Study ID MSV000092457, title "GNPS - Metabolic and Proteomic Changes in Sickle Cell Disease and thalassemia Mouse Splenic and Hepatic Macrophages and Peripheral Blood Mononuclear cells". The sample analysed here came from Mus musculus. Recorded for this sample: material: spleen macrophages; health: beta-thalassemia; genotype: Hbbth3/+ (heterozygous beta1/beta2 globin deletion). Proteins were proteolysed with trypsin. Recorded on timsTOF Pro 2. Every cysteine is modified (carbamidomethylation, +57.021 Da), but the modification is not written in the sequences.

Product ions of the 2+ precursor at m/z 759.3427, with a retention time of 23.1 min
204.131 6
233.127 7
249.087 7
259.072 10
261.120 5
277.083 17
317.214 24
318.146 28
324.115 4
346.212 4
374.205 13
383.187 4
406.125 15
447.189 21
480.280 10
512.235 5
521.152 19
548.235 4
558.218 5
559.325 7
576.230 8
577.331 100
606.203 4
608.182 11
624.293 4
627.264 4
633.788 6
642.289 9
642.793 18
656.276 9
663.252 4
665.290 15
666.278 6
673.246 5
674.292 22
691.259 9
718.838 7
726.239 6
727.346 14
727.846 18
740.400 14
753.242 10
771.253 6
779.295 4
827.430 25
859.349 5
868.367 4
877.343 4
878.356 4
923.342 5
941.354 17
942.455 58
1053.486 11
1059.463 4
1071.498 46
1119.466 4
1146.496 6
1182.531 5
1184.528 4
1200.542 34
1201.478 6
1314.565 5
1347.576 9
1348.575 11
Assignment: GIM(ox)EEDSYPYIGK (near certain, 99%)
Modifications: oxidation on M3 | Share of listed intensity explained: 78% | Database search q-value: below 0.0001 | Protein match: Pro-cathepsin H (Ctsh, P49935) | Protein positions: 196-208 | Organism: Mus musculus | Neutral mass: 1516.671 Da | Order not fixed by the main ion series: G1-I2, G12-K13
Peak labels: 204.131 y2, 317.214 y3, 480.280 y4, 577.331 y5, 740.400 y6, 827.430 y7, 942.455 y8, 1071.498 y9, 1200.542 y10, 1347.576 y11, 674.292 y11++, 318.146 b3, 447.189 b4, 576.230 b5, 691.259 b6, 941.354 b8, 1201.478 b10, 1314.565 b11, 1053.486 y9-H2O, 1182.531 y10-H2O, 642.289 y11-CH4SO++, 665.290 y11-H2O++, 512.235 b5-CH4SO, 558.218 b5-H2O, 627.264 b6-CH4SO, 673.246 b6-H2O, 923.342 b8-H2O, 548.235 a5, 727.346 precursor-CH4SO++, 277.083 internal M(ox)E, 374.205 internal PYI, 406.125 internal M(ox)EE, 521.152 internal M(ox)EED, 727.846 precursor-CH4SO++ iso1, 1348.575 y11 iso1